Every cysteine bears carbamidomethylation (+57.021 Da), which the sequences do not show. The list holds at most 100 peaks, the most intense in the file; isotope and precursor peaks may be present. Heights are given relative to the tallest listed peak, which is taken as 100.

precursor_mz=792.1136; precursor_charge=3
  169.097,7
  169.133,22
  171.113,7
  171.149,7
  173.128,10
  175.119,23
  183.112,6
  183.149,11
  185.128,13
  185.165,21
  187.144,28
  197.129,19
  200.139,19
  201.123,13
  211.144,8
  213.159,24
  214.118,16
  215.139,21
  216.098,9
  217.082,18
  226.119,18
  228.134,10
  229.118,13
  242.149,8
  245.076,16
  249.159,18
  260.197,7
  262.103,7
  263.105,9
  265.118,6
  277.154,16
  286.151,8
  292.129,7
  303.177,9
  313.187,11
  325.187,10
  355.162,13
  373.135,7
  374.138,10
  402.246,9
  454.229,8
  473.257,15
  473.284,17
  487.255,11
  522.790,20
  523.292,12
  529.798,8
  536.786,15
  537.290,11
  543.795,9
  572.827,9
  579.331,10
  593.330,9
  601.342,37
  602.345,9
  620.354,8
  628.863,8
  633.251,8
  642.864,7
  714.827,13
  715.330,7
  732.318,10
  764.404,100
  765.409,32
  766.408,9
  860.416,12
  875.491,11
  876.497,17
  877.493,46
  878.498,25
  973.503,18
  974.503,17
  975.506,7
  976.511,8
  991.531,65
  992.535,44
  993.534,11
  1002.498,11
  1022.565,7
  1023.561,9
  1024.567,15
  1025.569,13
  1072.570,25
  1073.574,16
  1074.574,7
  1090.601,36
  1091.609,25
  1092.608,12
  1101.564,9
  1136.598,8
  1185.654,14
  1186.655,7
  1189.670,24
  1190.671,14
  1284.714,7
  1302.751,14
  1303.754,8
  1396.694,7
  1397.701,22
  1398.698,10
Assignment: VPQEYDKIVIVVNIYQAVQR
Match probability: 0.99
Molecular formula: C109H176N28O31; Theoretical neutral mass: 2373.3056 Da; Matched intensity: 68%; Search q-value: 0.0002; Observed mass: 2373.319 Da; Residues the ladder does not order: V1-P2, Y5-D6
Peaks accounted for:
- 175.12: y1
- 303.18: y2
- 402.25: y3
- 473.28: y4
- 601.34: y5
- 764.40: y6
- 877.49: y7
- 991.53: y8
- 1090.60: y9
- 1189.67: y10
- 1302.75: y11
- 197.13: b2
- 325.19: b3
- 454.23: b4
- 732.32: b6
- 860.42: b7
- 973.50: b8
- 487.26: b8(2+)
- 1072.57: b9
- 536.79: b9(2+)
- 1185.65: b10
- 593.33: b10(2+)
- 1284.71: b11
- 642.86: b11(2+)
- 286.15: y2-NH3
- 169.13: a2
- 171.11: AV internal
- 185.17: IV-CO internal
- 200.14: NI-CO internal
- 213.16: IV internal
- 214.12: VN internal
- 226.12: PQ internal
- 228.13: NI internal
- 249.16: IY-CO internal
- 277.15: IY internal
- 292.13: YQ internal
- 313.19: VVN internal
- 355.16: PQE internal
- 633.25: PQEYD internal
- 537.29: b9(2+) isotope
- 602.35: y5 isotope
- 765.41: y6 isotope
- 766.41: y6 2nd isotope
- 878.50: y7 isotope
- 974.50: b8 isotope
- 975.51: b8 2nd isotope
- 976.51: b8 3rd isotope
- 992.54: y8 isotope
- 993.53: y8 2nd isotope
- 1073.57: b9 isotope
- 1074.57: b9 2nd isotope
- 1091.61: y9 isotope
- 1092.61: y9 2nd isotope
- 1186.66: b10 isotope
- 1190.67: y10 isotope
- 1303.75: y11 isotope

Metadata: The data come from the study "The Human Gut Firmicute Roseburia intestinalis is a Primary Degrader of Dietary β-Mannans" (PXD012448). The sample under study is from Roseburia intestinalis L1-82. Sample conditions: strain: L1-82; genome: PRJNA30005; medium: YCFA with 0.5% acetylated galactoglucomannan; time: mid-exponential phase. Digestion enzyme: trypsin. Measured on Q Exactive (HCD).